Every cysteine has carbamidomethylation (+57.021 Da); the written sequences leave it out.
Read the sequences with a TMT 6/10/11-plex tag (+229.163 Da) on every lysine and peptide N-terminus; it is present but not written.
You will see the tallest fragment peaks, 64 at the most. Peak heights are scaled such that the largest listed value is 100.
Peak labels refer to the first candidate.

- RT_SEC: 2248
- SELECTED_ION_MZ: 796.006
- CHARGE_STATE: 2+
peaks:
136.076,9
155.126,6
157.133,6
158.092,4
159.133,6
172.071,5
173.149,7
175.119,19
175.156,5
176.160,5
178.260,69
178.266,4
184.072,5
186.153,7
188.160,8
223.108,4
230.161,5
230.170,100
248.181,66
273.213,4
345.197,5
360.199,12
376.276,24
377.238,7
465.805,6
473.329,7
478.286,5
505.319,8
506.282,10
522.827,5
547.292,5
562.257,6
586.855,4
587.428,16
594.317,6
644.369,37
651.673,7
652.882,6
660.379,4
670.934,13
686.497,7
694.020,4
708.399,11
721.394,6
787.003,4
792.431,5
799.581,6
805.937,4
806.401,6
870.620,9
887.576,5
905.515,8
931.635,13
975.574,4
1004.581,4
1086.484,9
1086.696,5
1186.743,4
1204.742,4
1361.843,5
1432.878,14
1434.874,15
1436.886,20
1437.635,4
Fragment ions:
230.170: whole tag
376.276: y1
505.319: y2
587.428: b1
686.497: b2
721.394: y4
787.003: precursor-H2O^2
792.431: y5
799.581: b3
870.620: b4
905.515: y6
1004.581: y7
1086.696: b6
Ranking:
1. KVLASEEK | 90%
Elemental formula: C63[13C]12H130N13[15N]3O20
Calculated monoisotopic mass: 1589.9961 Da
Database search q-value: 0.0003
Order taken from the database: S5-E6

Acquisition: Material from Cricetulus griseus was analysed. Sample details: tmt channels: CHO-K1-IgG cells, CHL-YN-IgG cells, lung tissue (triplicates); fraction: 12. Cleavage enzyme: trypsin. Spectra from Orbitrap Fusion Lumos, fragmentation method HCD.